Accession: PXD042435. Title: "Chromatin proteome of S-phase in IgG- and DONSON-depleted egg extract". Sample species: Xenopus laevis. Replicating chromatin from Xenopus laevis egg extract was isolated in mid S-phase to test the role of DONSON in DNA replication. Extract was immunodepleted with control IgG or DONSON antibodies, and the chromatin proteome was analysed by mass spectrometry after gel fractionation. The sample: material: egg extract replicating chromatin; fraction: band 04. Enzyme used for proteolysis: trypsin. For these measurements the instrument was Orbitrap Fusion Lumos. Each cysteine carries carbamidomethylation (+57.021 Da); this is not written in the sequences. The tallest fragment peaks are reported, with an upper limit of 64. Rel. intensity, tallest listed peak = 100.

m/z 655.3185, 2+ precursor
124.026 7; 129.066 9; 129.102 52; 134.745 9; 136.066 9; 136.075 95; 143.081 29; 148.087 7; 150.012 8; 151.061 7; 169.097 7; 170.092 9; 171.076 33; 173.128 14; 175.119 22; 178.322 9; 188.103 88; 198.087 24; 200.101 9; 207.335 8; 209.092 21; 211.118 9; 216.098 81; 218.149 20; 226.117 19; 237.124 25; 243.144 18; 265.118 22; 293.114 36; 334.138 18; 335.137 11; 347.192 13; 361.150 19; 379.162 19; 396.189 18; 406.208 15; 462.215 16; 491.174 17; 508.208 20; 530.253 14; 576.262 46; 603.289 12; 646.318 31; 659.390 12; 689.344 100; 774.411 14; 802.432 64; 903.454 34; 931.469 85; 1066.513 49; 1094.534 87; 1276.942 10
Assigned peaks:
- y1-H2O, 129.102
- immonium Y, 136.075
- a2, 188.103
- b2-H2O, 198.087
- b2, 216.098
- y2, 218.149
- int TY-CO, 237.124
- int TY, 265.118
- int YE, 293.114
- y3, 347.192
- b3-H2O, 361.150
- b3, 379.162
- y4, 462.215
- b4-NH3, 491.174
- b4, 508.208
- y5, 576.262
- precursor-H2O^2, 646.318
- y6, 689.344
- y7, 802.432
- y8, 931.469
- y9, 1094.534
Peptide call: NTYEILNDEAK
Est. probability: 0.99
Mods: none | Error: +2.0 ppm | Intensity explained: 67% | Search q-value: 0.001 | Protein's organism: Xenopus laevis | Neutral mass: 1308.622 Da | Residues whose order the peaks leave open: N1-T2, A10-K11